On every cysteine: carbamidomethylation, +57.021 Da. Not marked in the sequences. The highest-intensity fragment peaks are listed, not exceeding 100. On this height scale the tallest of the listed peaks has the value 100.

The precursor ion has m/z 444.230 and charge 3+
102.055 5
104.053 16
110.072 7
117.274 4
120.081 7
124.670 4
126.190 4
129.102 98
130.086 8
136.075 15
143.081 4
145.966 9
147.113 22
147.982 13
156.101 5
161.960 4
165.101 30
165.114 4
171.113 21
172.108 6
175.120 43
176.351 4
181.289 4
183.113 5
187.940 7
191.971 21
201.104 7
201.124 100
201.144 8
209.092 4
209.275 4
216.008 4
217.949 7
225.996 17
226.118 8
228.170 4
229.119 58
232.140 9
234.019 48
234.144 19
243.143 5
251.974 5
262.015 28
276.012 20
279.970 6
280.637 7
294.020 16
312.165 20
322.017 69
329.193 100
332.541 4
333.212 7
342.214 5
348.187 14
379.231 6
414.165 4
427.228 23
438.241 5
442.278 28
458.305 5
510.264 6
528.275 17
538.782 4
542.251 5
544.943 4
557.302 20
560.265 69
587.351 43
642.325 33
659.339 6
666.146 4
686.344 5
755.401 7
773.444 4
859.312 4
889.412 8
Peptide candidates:
  VKQASMEDIPGR (99%)
Modifications: none
Formula: C55H95N17O19S
Protein: Latexin (LXN, Q9BS40)
Taxon: Homo sapiens
Measured neutral mass: 1329.668 Da
Order not shown by the fragments: V1-K2, Q3-M6
Fragment assignments: 102.06 (Imm-E), 104.05 (Imm-M), 165.10 (y3++), 175.12 (y1), 228.17 (b2), 232.14 (y2), 312.17 (y3-NH3), 329.19 (y3), 442.28 (y4), 557.30 (y5), 686.34 (y6), 889.41 (b8)

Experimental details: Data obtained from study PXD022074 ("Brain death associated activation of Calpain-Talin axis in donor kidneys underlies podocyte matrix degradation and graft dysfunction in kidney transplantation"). Organism(s): Homo sapiens. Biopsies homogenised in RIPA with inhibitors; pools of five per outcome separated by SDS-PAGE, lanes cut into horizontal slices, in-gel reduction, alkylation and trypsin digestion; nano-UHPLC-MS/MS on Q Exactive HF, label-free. The sample was digested using trypsin. The data come from Q Exactive HF.